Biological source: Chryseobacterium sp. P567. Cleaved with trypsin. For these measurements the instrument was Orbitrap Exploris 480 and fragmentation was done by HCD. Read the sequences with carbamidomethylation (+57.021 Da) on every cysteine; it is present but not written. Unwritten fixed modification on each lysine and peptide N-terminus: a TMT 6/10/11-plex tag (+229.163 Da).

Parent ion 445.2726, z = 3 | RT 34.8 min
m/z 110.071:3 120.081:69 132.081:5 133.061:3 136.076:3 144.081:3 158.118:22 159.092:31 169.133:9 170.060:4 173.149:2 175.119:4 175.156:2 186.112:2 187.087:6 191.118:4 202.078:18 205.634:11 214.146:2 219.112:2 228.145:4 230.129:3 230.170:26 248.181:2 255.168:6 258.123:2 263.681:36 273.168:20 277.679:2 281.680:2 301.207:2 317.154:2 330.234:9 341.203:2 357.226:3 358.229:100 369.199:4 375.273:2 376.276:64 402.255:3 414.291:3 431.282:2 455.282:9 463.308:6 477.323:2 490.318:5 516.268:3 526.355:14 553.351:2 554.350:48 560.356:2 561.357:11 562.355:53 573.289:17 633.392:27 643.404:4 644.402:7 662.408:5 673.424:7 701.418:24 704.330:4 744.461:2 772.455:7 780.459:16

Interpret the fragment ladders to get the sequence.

The uncharged mass of the precursor at m/z 445.2726 (3+) is 1332.796 Da.

y ions, from the C-terminus, starting at water plus a proton (19.018):
y1 376.276: +357.258 = K(+229.16)
y2 562.355: +186.079 = W
y3 633.392: +71.037 = A
y4 780.459: +147.067 = F
The whole peptide (MH+) lies 553.34 above the last y ion, matching a stretch that the mass alone does not identify

b ions: N-terminus first, starting mass one proton (1.007):
b1 358.229: +357.222 = Q with the terminal +229.16
b2 455.282: +97.053 = P
b3 554.350: +99.068 = V
b4 701.418: +147.068 = F
b5 772.455: +71.037 = A
Last b ion to MH+ minus water: 543.34 = a gap that could be K(+229.16) + W

QPVFAWK, calculated mass 1332.796 Da, is the peptide that was matched.

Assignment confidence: 99%
Annotation: 376.276 (y_1); 562.355 (y_2); 281.680 (y_2 2+); 633.392 (y_3); 780.459 (y_4); 358.229 (b_1); 455.282 (b_2); 554.350 (b_3); 701.418 (b_4); 772.455 (b_5); 273.168 (y_2-NH3 2+); 330.234 (a_1); 526.355 (a_3); 673.424 (a_4); 744.461 (a_5); 191.118 (int(FA-CO)); 219.112 (int(FA)); 230.129 (int(AW-CO)); 258.123 (int(AW)); 120.081 (Imm-F); 159.092 (Imm-W); 230.170 (cleaved tag)